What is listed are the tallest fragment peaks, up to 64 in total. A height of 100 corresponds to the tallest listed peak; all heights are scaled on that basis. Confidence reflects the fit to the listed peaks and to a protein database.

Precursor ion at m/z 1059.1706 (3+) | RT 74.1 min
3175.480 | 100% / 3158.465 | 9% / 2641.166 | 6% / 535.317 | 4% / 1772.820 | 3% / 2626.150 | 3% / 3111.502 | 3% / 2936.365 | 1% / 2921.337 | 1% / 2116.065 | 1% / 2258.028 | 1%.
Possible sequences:
- [Gln->pyro-Glu]-QKPVVPNGDVVGDDPM[Oxidation]FLSYHC[Carbamidomethyl]AALYQR | 60%
Observed mass: 3174.490 Da
Fragment assignments: 535.317 = b5 | 1772.820 = y14 | 2258.028 = y19 | 2641.166 = y23 | 2936.365 = y26 | 3175.480 = precursor

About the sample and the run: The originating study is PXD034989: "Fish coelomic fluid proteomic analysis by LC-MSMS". Protease used: trypsin. The experiment used timsTOF Pro as its mass spectrometer.